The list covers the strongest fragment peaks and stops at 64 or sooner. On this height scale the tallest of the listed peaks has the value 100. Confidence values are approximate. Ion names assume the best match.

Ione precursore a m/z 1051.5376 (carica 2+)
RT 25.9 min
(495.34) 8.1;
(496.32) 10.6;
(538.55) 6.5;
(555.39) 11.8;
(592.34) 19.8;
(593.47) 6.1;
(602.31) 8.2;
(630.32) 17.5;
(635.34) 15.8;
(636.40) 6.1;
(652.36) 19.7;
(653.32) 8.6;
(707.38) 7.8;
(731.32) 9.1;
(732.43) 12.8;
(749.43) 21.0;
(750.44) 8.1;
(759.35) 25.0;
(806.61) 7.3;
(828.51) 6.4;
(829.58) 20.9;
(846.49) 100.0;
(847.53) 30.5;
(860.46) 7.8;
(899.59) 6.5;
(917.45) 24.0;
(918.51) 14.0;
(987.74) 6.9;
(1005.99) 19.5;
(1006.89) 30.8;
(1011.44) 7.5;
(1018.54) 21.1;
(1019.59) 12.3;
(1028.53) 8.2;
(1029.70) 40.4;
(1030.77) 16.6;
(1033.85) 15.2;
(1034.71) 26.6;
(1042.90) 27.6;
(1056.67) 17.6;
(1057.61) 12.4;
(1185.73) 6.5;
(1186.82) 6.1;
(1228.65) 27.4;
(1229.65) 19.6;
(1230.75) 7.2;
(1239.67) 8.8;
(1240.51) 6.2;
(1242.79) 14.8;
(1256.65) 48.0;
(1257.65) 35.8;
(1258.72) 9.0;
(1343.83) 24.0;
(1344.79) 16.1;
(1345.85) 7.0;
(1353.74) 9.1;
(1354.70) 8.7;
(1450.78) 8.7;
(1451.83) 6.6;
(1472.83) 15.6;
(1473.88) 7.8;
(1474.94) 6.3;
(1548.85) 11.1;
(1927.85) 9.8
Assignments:
846.49	y8+
1256.65	b11+
1257.65	b11+ 13C
847.53	y8+ 13C
1042.90	p-H2O++
1228.65	a11+
759.35	b6+
1343.83	y13+
917.45	b8+
749.43	y7+
829.58	y8-NH3+
652.36	y6+
1056.67	y10+
630.32	b5+
1344.79	y13+ 13C
635.34	y6-NH3+
1472.83	y14+
1242.79	y12+
918.51	b8+ 13C
732.43	y7-NH3+
1057.61	y10+ 13C
555.39	y5+
1927.85	b18+
1353.74	b12+
731.32	a6+
1239.67	b11-NH3+
1354.70	b12+ 13C
1450.78	b13+
653.32	y6+ 13C
602.31	a5+
1028.53	b9-H2O+
750.44	y7+ 13C
860.46	b7+
1473.88	y14+ 13C
1451.83	b13+ 13C
899.59	b8-H2O+
1185.73	y11+
828.51	y8-H2O+
1240.51	b11-NH3+ 13C
1186.82	y11+ 13C
636.40	y6-NH3+ 13C
Rank 1: ARLC[Carbamidomethyl]EETGEPLPPPPPVSR
ID confidence: 0.99
Lower-ranked matches: none
Modified residues: carbamidomethylation on C4 | Theoretical neutral mass: 2101.0626 Da | Mass error: -0.9 ppm | Intensity explained: 68% | Bonds covered: 10 of 18 | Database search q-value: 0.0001 | Protein: Uncharacterized protein (Tb11.01.6620, Q381T7) | Location: 176-194 | Precursor neutral mass: 2101.061 Da

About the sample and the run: This one is from Trypanosoma brucei brucei TREU927. Proteolytic enzyme: trypsin. Tandem mass spectra were obtained on LTQ Orbitrap Elite. Low-resolution MS/MS; allow 0.5 m/z on fragment masses.